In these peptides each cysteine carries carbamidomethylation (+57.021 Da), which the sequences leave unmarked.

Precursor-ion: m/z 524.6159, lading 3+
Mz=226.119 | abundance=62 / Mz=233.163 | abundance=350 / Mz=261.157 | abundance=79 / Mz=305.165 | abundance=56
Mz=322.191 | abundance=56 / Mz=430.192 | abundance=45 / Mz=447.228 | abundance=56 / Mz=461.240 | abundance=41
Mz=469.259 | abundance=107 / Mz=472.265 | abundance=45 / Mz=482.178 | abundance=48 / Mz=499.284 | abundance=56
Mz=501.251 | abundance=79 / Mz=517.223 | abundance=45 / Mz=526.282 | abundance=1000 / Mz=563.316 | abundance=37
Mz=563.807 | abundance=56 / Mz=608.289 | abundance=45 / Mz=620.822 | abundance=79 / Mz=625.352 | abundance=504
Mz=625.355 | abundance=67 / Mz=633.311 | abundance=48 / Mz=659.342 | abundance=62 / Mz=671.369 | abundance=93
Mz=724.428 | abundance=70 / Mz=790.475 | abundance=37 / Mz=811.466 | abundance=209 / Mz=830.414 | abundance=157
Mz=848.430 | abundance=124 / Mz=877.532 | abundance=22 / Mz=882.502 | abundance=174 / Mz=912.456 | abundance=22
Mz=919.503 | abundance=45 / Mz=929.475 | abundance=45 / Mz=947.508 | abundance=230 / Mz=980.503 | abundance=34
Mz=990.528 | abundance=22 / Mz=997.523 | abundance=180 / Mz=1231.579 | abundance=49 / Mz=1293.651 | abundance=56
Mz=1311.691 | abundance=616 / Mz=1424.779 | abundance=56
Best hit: FIADKDASVVGFFR
Reliability: almost certain, 99%
Modified residues: none
Bonds covered: 12 of 13
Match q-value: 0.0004
Order taken from the database: F13-R14
Peaks accounted for: {"322.19": "y2", "469.26": "y3", "526.28": "y4", "625.35": "y5", "724.43": "y6", "811.47": "y7", "882.50": "y8", "997.52": "y9", "563.32": "y10^2", "620.82": "y11^2", "1311.69": "y12", "1424.78": "y13", "261.16": "b2", "447.23": "b4", "848.43": "b8", "947.51": "b9", "305.17": "y2-NH3", "980.50": "y9-NH3", "1293.65": "y12-H2O", "830.41": "b8-H2O", "929.48": "b9-H2O", "233.16": "a2", "919.50": "a9"}

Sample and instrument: Source species: Xenopus laevis. Sample conditions: material: chromatin immunoprecipitate from sperm nuclei replicated in egg extract; extract: formaldehyde cross-linked chromatin immunoprecipitation, in-gel tryptic digest. Proteins were digested with trypsin. Recorded on TripleTOF 4600.